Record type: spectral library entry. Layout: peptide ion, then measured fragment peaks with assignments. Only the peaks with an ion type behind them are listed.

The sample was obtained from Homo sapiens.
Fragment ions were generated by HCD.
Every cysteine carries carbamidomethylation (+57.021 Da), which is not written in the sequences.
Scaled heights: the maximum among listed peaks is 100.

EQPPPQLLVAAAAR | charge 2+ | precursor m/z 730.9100
[101.072, 2](immonium Q) [102.056, 5](a1) [143.118, 7](internal VA-CO) [171.112, 4](internal VA)
[175.119, 5](y1) [195.113, 3](internal PP) [199.180, 6](internal LL-CO) [227.175, 6](internal LL)
[240.096, 6](b2-H2O) [241.081, 1](b2-NH3) [258.108, 8](b2) [459.265, 4](y5)
[505.314, 11](y10++) [553.838, 40](y11++) [558.332, 2](y6) [602.364, 100](y12++)
[671.417, 4](y7) [784.502, 4](y8) [1009.617, 15](y10) [1106.670, 14](y11)
[1203.724, 18](y12)
Match confidence: fairly confident, 90%

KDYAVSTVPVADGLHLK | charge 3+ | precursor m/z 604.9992
[129.102, 12](y1-H2O) [130.086, 4](y1-NH3) [136.076, 4](immonium Y) [147.112, 4](y1)
[169.133, 41](internal VP-CO) [197.128, 19](internal VP) [244.129, 6](b2) [251.150, 7](internal LH)
[260.196, 4](y2) [268.165, 4](internal PVA) [289.154, 3](b5++) [323.663, 4](b6-H2O++)
[350.133, 6](internal DYA) [374.188, 6](b7-H2O++) [383.192, 4](b7++) [397.256, 13](y3)
[449.202, 5](internal DYAV) [475.276, 51](y9++) [478.229, 13](b4) [567.361, 20](y5)
[577.298, 21](b5) [646.318, 9](b6-H2O) [664.326, 6](b6) [682.388, 14](y6)
[737.384, 4](a7) [747.366, 32](b7-H2O) [753.425, 68](y7) [765.376, 34](b7)
[846.436, 12](b8-H2O) [852.493, 24](y8) [864.444, 27](b8) [931.534, 7](y9-H2O)
[949.546, 100](y9)
Match confidence: confident, 99%

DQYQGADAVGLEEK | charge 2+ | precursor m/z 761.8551
[101.071, 3](immonium Q) [102.055, 3](immonium E) [129.066, 13](internal GA) [129.102, 19](y1-H2O)
[130.086, 6](y1-NH3) [136.076, 37](immonium Y) [143.118, 4](internal AV-CO) [147.113, 6](y1)
[171.112, 6](internal AV) [186.087, 5](internal QG) [187.072, 3](internal AD) [216.097, 5](a2)
[226.082, 14](b2-H2O) [227.066, 23](b2-NH3) [244.093, 100](b2) [258.145, 13](y2-H2O)
[276.154, 13](y2) [292.129, 12](internal QY) [315.130, 4](internal GADA) [343.160, 6](internal DAVG)
[349.149, 4](internal YQG) [387.189, 18](y3-H2O) [389.146, 4](b3-H2O) [405.195, 12](y3)
[407.156, 11](b3) [518.280, 6](y4) [575.304, 42](y5) [674.375, 16](y6)
[745.410, 20](y7) [860.431, 6](y8) [931.480, 5](y9) [988.490, 36](y10)
[1099.525, 10](y11-NH3) [1116.549, 4](y11) [1279.631, 4](y12)
Match confidence: confident, 99%

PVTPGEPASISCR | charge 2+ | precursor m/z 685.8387
[155.081, 9](internal PG) [169.133, 56](a2) [171.112, 7](internal TP-CO) [173.128, 4](internal VT-CO)
[175.118, 13](y1) [197.128, 70](b2) [199.106, 5](internal TP) [201.123, 14](internal VT)
[238.118, 4](internal TPG-H2O) [256.129, 7](internal TPG) [280.163, 5](b3-H2O) [284.123, 22](internal PGE)
[298.175, 58](b3) [385.170, 17](internal TPGE) [395.696, 8](y7++) [422.182, 6](y3)
[535.263, 4](y4) [537.254, 40](y10++) [578.772, 5](y11-H2O++) [581.287, 6](b6)
[587.778, 25](y11++) [622.292, 5](y5) [676.838, 12](precursor-H2O++) [790.384, 77](y7)
[919.418, 5](y8) [976.452, 14](y9) [1073.499, 100](y10) [1174.543, 22](y11)
Match confidence: confident, 99%

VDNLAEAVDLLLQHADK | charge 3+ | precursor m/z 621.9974
[129.102, 33](y1-H2O) [130.086, 8](y1-NH3) [147.113, 20](y1) [157.133, 8](internal LA-CO)
[173.092, 16](internal AE-CO) [185.128, 8](internal LA) [187.108, 37](a2) [200.139, 28](internal NL-CO)
[201.087, 35](internal AE) [201.123, 18](internal DL-CO) [215.102, 54](b2) [228.134, 24](internal NL)
[229.119, 7](internal DL) [230.076, 35](internal DN) [242.150, 8](internal LQ) [262.139, 8](y2)
[272.124, 38](internal AEA) [299.172, 8](internal NLA) [329.145, 48](b3) [333.177, 20](y3)
[342.203, 7](internal DLL) [343.161, 26](internal DNL) [414.194, 7](internal DNLA) [470.237, 57](y4)
[598.295, 24](y5) [611.840, 20](y11++) [676.364, 17](y12++) [711.378, 75](y6)
[824.460, 47](y7) [937.548, 47](y8) [1052.569, 100](y9) [1151.633, 43](y10)
[1222.663, 32](y11) [1351.726, 20](y12) [1422.769, 18](y13)
Match confidence: confident, 99%